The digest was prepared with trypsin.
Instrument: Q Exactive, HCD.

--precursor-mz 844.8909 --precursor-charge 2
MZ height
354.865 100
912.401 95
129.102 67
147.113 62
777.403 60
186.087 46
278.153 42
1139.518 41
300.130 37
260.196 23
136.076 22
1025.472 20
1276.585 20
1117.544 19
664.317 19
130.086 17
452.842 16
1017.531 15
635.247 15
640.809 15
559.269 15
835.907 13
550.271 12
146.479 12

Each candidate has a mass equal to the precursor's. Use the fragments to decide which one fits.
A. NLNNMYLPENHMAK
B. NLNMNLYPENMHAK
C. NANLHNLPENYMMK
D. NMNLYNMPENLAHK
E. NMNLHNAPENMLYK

C, namely NANLHNLPENYMMK.

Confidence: 90%
Peak assignments:
| m/z | ion |
|---|---|
| 129.102 | y1-18 |
| 130.086 | y1-17 |
| 136.076 | imm. Y |
| 147.113 | y1 |
| 186.087 | b2 |
| 278.153 | y2 |
| 300.130 | b3 |
| 550.271 | b5 |
| 559.269 | b10^2 |
| 635.247 | internal PENYM |
| 640.809 | b11^2 |
| 664.317 | b6 |
| 777.403 | b7 |
| 835.907 | parent-18^2 |
| 912.401 | y7 |
| 1025.472 | y8 |
| 1117.544 | b10 |
| 1139.518 | y9 |
| 1276.585 | y10 |